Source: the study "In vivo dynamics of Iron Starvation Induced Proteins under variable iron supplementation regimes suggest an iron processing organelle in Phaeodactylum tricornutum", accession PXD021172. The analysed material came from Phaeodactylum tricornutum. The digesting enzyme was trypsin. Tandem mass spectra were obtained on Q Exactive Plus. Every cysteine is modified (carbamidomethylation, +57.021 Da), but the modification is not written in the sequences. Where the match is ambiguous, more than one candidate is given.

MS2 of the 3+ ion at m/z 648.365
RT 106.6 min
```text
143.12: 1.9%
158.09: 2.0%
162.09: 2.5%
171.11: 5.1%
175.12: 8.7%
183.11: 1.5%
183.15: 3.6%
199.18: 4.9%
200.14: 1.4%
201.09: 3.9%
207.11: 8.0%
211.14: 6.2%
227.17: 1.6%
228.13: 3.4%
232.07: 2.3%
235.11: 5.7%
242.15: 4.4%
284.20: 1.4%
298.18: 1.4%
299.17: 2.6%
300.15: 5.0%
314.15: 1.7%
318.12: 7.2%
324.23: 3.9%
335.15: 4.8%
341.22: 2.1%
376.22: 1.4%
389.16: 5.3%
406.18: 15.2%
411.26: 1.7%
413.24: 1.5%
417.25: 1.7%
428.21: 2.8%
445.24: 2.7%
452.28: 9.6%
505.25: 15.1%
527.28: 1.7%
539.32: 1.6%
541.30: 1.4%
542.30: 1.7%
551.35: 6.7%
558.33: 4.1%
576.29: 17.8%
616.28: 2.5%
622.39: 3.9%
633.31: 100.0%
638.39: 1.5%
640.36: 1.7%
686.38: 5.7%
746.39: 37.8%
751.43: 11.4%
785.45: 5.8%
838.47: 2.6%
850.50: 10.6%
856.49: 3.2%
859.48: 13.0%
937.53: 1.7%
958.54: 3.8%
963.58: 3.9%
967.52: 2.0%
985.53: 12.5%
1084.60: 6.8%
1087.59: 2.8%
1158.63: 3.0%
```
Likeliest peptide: FSPLLQVAEVLIGAVACR, 0.99
Molecular formula: C88H147N23O24S; Calculated mass: 1942.0710 Da; Matched intensity: 89%; Bond coverage: 15 of 17; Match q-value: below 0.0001; Protein match: Acyltransferase 3 domain-containing protein (PTTT1_LOCUS52966, A0A8J9TNS5); Position in protein: 105-122; Observed mass: 1942.073 Da
Peak identities:
```text
143.12: 1.9% internal-VA-CO
158.09: 2.0% y1-NH3
162.09: 2.5% ?
171.11: 5.1% internal-VA
175.12: 8.7% y1
183.11: 1.5% ?
183.15: 3.6% internal-PL-CO
199.18: 4.9% internal-LL-CO
200.14: 1.4% internal-QV-CO
201.09: 3.9% internal-AE
207.11: 8.0% a2
211.14: 6.2% internal-PL
227.17: 1.6% internal-LL
228.13: 3.4% internal-QV
232.07: 2.3% internal-AC
235.11: 5.7% b2
242.15: 4.4% internal-LQ
284.20: 1.4% internal-LIG
298.18: 1.4% internal-SPL
299.17: 2.6% internal-QVA
300.15: 5.0% internal-VAE
314.15: 1.7% b3-H2O
318.12: 7.2% y2-NH3
324.23: 3.9% internal-PLL
335.15: 4.8% y2
341.22: 2.1% internal-LQV
376.22: 1.4% ?
389.16: 5.3% y3-NH3
406.18: 15.2% y3
411.26: 1.7% internal-SPLL
413.24: 1.5% internal-AEVL
417.25: 1.7% a4
428.21: 2.8% internal-QVAE
445.24: 2.7% b4
452.28: 9.6% internal-PLLQ
505.25: 15.1% y4
527.28: 1.7% ?
539.32: 1.6% ?
541.30: 1.4% ?
542.30: 1.7% ?
551.35: 6.7% internal-PLLQV
558.33: 4.1% b5
576.29: 17.8% y5
616.28: 2.5% y6-NH3
622.39: 3.9% internal-PLLQVA
633.31: 100.0% y6
638.39: 1.5% ?
640.36: 1.7% ?
686.38: 5.7% b6
746.39: 37.8% y7
751.43: 11.4% ?
785.45: 5.8% b7
838.47: 2.6% ?
850.50: 10.6% ?
856.49: 3.2% b8
859.48: 13.0% y8
937.53: 1.7% ?
958.54: 3.8% y9
963.58: 3.9% ?
967.52: 2.0% b9-H2O
985.53: 12.5% b9
1084.60: 6.8% b10
1087.59: 2.8% y10
1158.63: 3.0% y11
```